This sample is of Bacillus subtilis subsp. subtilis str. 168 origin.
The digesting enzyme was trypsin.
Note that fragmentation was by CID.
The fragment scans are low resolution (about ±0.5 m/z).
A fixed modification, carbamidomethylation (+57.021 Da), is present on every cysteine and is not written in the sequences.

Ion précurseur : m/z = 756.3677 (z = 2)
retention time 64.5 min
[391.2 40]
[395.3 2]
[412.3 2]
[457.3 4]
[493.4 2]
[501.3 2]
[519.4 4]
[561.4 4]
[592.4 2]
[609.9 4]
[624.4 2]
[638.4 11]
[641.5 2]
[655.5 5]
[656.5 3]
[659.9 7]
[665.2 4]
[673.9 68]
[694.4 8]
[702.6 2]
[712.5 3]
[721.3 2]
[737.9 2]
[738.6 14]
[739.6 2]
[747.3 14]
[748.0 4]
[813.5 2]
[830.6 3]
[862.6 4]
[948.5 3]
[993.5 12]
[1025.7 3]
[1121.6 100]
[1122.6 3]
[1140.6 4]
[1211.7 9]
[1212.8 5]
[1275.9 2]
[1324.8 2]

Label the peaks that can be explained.
y4 = 391.2, y5 +Q = 519.4, y8 +HEY = 948.5, b7 = 830.6, b8 +Y = 993.5, b9 +Q = 1121.6, b9++ = 561.4, b10++ +P = 609.9, b11++ +G = 638.4, b12++ +A = 673.9, y5-H2O = 501.3, prec-H2O++ = 747.3, b9 M+1 = 1122.6

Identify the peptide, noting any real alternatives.
1) AEHLLHEYQPGAF	99%

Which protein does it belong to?
Isochorismate synthase DhbC (dhbC, P45744), residues 12 to 24.

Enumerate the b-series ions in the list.
b7, b8, b9, b10, b11 and b12.

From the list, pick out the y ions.
y4, y5 and y8.